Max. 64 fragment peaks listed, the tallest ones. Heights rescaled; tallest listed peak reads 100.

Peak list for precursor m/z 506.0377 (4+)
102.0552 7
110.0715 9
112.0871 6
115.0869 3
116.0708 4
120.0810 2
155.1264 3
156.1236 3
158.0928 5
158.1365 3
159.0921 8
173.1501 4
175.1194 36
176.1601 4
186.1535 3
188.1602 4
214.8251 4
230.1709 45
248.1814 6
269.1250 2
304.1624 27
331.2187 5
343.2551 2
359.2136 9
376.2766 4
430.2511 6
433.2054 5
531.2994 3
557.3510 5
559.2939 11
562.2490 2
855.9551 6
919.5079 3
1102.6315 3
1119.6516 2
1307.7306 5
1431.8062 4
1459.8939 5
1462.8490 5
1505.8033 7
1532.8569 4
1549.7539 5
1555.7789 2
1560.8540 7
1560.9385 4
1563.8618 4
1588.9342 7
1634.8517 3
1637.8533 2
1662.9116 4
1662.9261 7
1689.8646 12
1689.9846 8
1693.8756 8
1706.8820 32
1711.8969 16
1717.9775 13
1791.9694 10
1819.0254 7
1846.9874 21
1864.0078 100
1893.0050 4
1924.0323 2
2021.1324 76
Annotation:
175.1194  y_1+ +R
304.1624  y_2+ +E
433.2054  y_3+ +E
562.2490  y_4+ +E
919.5079  y_5+ +K[+229.1629]
1462.8490  y_7+ +WK[+229.1629]
531.2994  y_8+++ +E
1662.9261  y_9+ +A
359.2136  b_1+ +[+229.1629]-E
430.2511  b_2+ +A
559.2939  b_3+ +E
1102.6315  b_5+ +WK[+229.1629]
1459.8939  b_6+ +K[+229.1629]
1588.9342  b_7+ +E
1717.9775  b_8+ +E
158.0928  y_1-NH3+
331.2187  a_1+
1560.9385  a_7+
1689.9846  a_8+
2021.1324  precursor+
102.0552  imm. E
112.0871  imm. R-NH3
159.0921  imm. W
230.1709  whole tag
Sequences that fit:
- [+229.1629]-EAEWK[+229.1629]K[+229.1629]EEER, 99%
Molecular formula: C81[13C]12H148N19[15N]3O27; Mass error: +0.9 ppm; Organism: Homo sapiens; Observed mass: 2020.122 Da; Order taken from the database: W4-K5

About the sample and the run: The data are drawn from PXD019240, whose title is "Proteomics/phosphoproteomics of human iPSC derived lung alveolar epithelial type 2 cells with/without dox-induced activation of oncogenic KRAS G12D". Taxon: Homo sapiens. The sample: strain: iPSC line with NKX2-1 GFP and SFTPC tdTomato reporters; material: iPSC-derived alveolar epithelial type 2 cells; genotype: doxycycline-inducible KRAS G12D in AAVS1; extract: whole proteome; tmt mix: doxycycline vs vehicle. The sample was digested using trypsin. Instrument for these spectra: Q Exactive HF-X. Fragments with a clear isotope pattern were recalculated as singly charged ions.